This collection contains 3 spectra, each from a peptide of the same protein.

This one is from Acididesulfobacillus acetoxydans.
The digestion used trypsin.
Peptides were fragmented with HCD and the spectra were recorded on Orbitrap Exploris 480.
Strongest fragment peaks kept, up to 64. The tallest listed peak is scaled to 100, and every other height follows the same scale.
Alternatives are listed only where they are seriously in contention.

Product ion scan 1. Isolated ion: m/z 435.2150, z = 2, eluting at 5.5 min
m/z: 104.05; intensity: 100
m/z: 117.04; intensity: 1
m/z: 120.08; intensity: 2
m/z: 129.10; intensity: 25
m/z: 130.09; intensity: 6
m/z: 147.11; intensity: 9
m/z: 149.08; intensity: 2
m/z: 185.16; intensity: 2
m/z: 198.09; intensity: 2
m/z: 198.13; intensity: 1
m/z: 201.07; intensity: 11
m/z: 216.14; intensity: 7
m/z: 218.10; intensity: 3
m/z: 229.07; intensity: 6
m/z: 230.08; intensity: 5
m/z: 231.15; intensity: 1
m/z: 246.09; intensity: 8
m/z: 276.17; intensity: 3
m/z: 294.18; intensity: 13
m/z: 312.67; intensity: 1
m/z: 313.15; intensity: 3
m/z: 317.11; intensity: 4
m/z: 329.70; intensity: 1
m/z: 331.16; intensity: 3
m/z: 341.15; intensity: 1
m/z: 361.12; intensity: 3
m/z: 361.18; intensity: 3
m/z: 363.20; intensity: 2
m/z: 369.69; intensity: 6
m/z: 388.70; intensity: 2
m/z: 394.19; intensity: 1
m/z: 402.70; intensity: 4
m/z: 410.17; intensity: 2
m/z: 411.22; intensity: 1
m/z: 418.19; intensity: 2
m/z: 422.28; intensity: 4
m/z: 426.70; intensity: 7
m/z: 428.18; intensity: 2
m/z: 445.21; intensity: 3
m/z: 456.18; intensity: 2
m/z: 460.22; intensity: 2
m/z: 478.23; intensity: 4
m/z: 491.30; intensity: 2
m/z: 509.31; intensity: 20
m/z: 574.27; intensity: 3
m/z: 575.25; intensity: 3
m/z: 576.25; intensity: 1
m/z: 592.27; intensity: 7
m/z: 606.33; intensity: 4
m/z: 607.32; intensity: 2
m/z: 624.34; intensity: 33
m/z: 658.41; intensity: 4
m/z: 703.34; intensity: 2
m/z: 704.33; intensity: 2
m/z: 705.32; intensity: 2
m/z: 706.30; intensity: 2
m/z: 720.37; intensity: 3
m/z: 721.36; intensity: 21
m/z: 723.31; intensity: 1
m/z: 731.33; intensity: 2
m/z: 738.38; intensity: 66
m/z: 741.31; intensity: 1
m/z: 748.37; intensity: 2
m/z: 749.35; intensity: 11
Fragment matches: y1 +K = 147.11 | y2 +F = 294.18 | y3 +K = 422.28 | y4 +S = 509.31 | y5 +D = 624.34 | y5++ = 312.67 | y6 +N = 738.38 | y6++ = 369.69 | b2 +MN = 246.09 | b3 +D = 361.12 | b5 +SK = 576.25 | b6 +F = 723.31 | y1-H2O = 129.10 | y1-NH3 = 130.09 | y2-H2O = 276.17 | y4-H2O = 491.30 | y5-H2O = 606.33 | y5-NH3 = 607.32 | y6-H2O = 720.37 | y6-NH3 = 721.36 | y6-NH3++ = 361.18 | b2-NH3 = 229.07 | b6-NH3 = 706.30 | a2 = 218.10 | p-NH3++ = 426.70 | int(SK-H2O) = 198.13 | int(SK) = 216.14 | int(ND) = 230.08 | int(DSK-H2O) = 313.15 | int(NDS) = 317.11 | int(DSK) = 331.16 | int(SKF) = 363.20 | int(NDSK) = 445.21 | int(DSKF) = 478.23 | immonium M = 104.05 | immonium F = 120.08
Ranking: {"MNDSKFK": 0.99}

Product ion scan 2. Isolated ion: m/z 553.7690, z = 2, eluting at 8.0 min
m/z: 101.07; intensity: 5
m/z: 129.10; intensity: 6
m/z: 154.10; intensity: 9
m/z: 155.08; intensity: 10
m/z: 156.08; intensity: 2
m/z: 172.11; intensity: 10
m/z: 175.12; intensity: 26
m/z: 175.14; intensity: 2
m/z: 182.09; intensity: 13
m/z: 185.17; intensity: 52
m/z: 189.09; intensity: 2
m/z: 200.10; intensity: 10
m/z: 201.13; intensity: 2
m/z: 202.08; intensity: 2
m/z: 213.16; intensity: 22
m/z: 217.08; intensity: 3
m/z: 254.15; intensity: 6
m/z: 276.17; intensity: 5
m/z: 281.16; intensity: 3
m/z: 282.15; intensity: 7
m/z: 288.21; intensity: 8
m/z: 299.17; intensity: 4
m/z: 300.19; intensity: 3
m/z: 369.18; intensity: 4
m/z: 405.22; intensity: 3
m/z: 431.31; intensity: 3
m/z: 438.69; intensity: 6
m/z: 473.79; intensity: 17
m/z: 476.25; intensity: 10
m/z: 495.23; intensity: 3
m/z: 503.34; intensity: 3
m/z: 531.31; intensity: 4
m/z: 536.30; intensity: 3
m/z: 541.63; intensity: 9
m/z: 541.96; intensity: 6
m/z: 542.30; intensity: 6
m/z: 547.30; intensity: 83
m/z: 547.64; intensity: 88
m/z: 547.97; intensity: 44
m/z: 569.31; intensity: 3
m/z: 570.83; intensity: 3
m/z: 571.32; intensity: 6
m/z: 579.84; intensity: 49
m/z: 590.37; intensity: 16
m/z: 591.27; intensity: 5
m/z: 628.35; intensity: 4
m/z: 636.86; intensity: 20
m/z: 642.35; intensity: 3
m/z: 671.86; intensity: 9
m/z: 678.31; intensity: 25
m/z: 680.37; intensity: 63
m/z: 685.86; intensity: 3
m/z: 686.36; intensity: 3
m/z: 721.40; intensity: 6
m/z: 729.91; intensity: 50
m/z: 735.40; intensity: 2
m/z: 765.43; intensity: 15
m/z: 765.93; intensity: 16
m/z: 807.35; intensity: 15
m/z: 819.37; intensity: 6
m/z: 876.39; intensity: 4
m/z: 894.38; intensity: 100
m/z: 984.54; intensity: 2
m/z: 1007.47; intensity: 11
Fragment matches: y1 +R = 175.12 | y2 +T = 276.17 | y3 +E = 405.22 | y4 +A = 476.25 | y5 +D = 591.27 | y6 +S = 678.31 | y7 +E = 807.35 | y8 +S = 894.38 | y9 +L = 1007.47 | b2 +VL = 213.16 | b3 +S = 300.19 | y8-H2O++ = 438.69 | y9-H2O++ = 495.23 | a2 = 185.17
Ranking: {"VLSESDAETR": 0.90}

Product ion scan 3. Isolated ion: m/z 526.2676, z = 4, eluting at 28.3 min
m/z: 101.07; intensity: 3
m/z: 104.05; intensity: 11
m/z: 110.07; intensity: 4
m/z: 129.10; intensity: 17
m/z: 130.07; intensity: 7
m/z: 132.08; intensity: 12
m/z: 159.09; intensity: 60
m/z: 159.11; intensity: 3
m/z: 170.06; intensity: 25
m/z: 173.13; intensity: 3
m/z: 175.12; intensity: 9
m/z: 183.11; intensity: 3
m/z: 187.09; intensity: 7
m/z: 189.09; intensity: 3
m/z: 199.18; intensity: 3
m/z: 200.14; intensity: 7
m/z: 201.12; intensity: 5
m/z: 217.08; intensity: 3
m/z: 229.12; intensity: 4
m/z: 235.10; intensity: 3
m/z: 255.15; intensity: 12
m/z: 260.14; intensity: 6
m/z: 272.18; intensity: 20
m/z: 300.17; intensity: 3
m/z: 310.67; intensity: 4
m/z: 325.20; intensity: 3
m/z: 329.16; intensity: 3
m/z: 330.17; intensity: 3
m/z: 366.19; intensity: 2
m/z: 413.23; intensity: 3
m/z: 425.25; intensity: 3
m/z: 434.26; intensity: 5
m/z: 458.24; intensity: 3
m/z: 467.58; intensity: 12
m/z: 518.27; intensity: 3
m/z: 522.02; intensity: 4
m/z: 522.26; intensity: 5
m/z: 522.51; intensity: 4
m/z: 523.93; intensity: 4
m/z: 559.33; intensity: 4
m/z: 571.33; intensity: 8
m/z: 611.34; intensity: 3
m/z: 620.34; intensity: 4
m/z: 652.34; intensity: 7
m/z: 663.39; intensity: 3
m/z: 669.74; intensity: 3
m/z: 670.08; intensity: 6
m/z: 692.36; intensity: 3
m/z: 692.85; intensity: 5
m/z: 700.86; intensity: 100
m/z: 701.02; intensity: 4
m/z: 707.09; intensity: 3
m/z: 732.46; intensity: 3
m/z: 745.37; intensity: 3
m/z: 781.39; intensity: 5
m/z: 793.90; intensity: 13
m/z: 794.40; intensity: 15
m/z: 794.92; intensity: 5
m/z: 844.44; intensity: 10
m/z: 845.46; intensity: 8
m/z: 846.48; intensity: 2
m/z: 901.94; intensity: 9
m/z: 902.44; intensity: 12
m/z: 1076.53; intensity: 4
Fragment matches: y1 +R = 175.12 | y3 +MK = 434.26 | y4 +W = 620.34 | y4++ = 310.67 | y8 = 1076.53 | y10++ +AR = 652.34 | y11++ +P = 700.86 | y11+++ = 467.58 | y12++ +W = 793.90 | y13++ +T = 844.44 | y14++ +D = 901.94 | b2 +WI = 300.17 | y5-H2O++ = 366.19 | y11-NH3++ = 692.36 | b6-H2O = 781.39 | a2 = 272.18 | p-NH3++++ = 522.02 | int(DT-CO) = 189.09 | int(ID-CO) = 201.12 | int(DT) = 217.08 | int(ID) = 229.12 | int(PAR) = 325.20 | int(IDT) = 330.17 | immonium M = 104.05 | immonium W = 159.09 | y12++ iso1 = 794.40 | y14++ iso1 = 902.44
Ranking: {"WIDTWPARPTEEWMKR": 0.99}

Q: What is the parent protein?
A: Universal stress protein (DEACI_0468, A0A8S0W6G9).

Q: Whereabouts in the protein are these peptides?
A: MNDSKFK (1-7), WIDTWPARPTEEWMKR (78-93), VLSESDAETR (94-103).

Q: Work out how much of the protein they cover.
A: Of 216 residues, they cover 33 (15%).